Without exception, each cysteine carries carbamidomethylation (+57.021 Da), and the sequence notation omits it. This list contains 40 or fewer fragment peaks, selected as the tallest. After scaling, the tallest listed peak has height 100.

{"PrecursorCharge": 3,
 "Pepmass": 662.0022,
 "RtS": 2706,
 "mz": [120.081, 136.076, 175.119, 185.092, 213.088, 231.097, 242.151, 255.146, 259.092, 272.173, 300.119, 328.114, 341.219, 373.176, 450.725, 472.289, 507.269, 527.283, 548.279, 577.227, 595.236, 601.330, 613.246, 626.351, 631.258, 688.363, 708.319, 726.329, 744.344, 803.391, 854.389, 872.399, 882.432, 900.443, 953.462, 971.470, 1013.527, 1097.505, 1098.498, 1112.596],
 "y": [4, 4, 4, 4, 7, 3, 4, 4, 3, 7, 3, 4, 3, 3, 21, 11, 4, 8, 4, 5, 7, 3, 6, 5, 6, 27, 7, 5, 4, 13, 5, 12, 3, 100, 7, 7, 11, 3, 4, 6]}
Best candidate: EESPSTLQVLPDSESLPR
How sure: 0.99
Modified residues: none | Elemental formula: C84H138N22O33 | Mass error: +2.6 ppm | Backbone bonds with an ion: 12 of 17 | Observed mass: 1982.985 Da | Stretches of unproven order: S3-T6, S15-L16
Peak labels: 900.443: y8; 688.363: y6; 450.725: y8++; 803.391: y7; 872.399: b8; 472.289: y4; 1013.527: y9; 527.283: int(PSTLQ); 213.088: int(PD); 272.173: y2; 971.470: b9; 953.462: b9-H2O; 1112.596: y10; 631.258: b6; 613.246: b6-H2O; 626.351: int(PSTLQV); 726.329: b7-H2O; 854.389: b8-H2O; 744.344: b7; 507.269: y9++; 255.146: y2-NH3; 185.092: int(SP); 242.151: int(LQ); 175.119: y1; 328.114: b3-H2O; 231.097: a2; 259.092: b2; 300.119: int(PDS); 341.219: int(LQV); 882.432: y8-H2O; 601.330: y5

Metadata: Taxonomy: Homo sapiens. enzyme=trypsin. MS2 fragmentation method: HCD.